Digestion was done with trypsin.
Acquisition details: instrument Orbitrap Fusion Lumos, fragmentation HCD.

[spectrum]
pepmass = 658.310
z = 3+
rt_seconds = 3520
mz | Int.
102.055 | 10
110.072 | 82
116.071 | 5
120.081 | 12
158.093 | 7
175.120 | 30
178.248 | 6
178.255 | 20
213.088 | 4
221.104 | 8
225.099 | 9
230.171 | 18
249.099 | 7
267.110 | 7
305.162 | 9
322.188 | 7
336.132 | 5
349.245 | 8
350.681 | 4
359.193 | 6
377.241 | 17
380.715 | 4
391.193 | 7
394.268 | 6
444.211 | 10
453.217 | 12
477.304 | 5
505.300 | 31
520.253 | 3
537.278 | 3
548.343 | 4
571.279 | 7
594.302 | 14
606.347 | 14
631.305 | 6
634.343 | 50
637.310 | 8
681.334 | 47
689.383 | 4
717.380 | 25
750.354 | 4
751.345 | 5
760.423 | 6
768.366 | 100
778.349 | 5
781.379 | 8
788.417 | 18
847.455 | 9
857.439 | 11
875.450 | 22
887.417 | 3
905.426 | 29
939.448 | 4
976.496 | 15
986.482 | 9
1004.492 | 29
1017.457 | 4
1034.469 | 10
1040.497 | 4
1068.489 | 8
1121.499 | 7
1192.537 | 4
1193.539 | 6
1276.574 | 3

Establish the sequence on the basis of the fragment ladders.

The 3+ precursor at m/z 658.310 corresponds to a neutral mass of 1971.908 Da.

Reading the y ions from the C-terminus, with water plus a proton (19.018) as the start:
y1 175.120: +156.102 = R
y2 322.188: +147.068 = F
y4 537.278: +215.090 = tentatively N + T, or Q + S, order unknown
y5 594.302: +57.024 = G
y6 681.334: +87.032 = S
y7 768.366: +87.032 = S
y8 905.426: +137.060 = H
y9 1034.469: +129.043 = E
y10 1121.499: +87.030 = S
y11 1192.537: +71.038 = A
From the final y ion to the full peptide (MH+): 780.38 = an open gap

b series, N-terminal residue first, counted from a proton (1.007):
b1 377.241: +376.234 = F with the terminal +229.16
b2 505.300: +128.059 = Q
b3 634.343: +129.043 = E
b4 781.379: +147.036 = M(+15.99)
b6 939.448: +158.069 = tentatively A + S, or G + T, order unknown
b7 1068.489: +129.041 = E

Sequence with mass gaps: [TMT6plex]-FQEM[Oxidation]ASEHSSG[215.090 Da]FR.

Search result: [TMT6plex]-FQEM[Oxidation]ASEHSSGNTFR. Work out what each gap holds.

215.090 Da is NT, whose residues add up to 215.091.
Calculated mass 1971.895 Da; observed 1971.908 Da.

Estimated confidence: near certain
Assignments:
175.120	y1
322.188	y2
537.278	y4
594.302	y5
681.334	y6
768.366	y7
905.426	y8
453.217	y8++
1034.469	y9
1121.499	y10
1192.537	y11
377.241	b1
505.300	b2
634.343	b3
781.379	b4
939.448	b6
1068.489	b7
158.093	y1-NH3
305.162	y2-NH3
520.253	y4-NH3
750.354	y7-H2O
751.345	y7-NH3
887.417	y8-H2O
444.211	y8-H2O++
717.380	b4-CH4SO
788.417	b5-CH4SO
875.450	b6-CH4SO
1004.492	b7-CH4SO
349.245	a1
477.304	a2
606.347	a3
1040.497	a7
225.099	HS internal
249.099	EH-H2O internal
267.110	EH internal
102.055	imm. E
110.072	imm. H
120.081	imm. F
230.171	cleaved tag
1193.539	y11 isotope